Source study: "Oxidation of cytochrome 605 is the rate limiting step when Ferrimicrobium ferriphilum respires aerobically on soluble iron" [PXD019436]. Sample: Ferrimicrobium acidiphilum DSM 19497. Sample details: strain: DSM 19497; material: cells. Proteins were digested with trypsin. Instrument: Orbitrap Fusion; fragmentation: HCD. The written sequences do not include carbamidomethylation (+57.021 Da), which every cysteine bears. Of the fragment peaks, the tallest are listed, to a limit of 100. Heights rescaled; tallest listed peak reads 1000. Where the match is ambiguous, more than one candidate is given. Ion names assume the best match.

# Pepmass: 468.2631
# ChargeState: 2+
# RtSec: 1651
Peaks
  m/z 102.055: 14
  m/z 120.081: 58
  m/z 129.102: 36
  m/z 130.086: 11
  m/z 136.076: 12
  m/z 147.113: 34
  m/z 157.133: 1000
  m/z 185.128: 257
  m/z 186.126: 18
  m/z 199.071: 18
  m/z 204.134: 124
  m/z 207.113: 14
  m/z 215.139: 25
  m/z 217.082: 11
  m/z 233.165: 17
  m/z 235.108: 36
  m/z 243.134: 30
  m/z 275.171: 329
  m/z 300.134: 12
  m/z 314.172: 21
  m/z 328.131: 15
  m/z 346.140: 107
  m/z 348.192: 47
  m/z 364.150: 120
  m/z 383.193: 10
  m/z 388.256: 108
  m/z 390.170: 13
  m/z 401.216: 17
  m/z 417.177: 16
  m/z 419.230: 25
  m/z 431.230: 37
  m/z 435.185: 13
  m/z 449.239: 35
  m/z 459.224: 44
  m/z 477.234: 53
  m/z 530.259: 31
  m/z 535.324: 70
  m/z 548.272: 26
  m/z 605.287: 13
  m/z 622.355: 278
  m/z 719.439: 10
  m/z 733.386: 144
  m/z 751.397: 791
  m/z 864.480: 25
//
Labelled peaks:
147.113: y1
204.134: y2
275.171: y3
388.256: y4
535.324: y5
622.355: y6
751.397: y7
864.480: y8
185.128: b2
314.172: b3
548.272: b5
129.102: y1-H2O
130.086: y1-NH3
733.386: y7-H2O
383.193: b4-H2O
530.259: b5-H2O
157.133: a2
199.071: ES-H2O internal
207.113: SF-CO internal
215.139: IE-CO internal
217.082: ES internal
235.108: SF internal
243.134: IE internal
346.140: ESF-H2O internal
348.192: SFI internal
364.150: ESF internal
419.230: SFIA internal
477.234: IESF internal
102.055: imm(E)
120.081: imm(F)
Candidate peptides:
1. AIESFIAGK [99%]
Mass error: -0.8 ppm
Explained intensity: 93%
Bonds covered: 8 of 8
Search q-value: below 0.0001
Protein: SCP-2 sterol transfer family protein (FEAC_06180, A0A0D8FW49)
Precursor neutral mass: 934.512 Da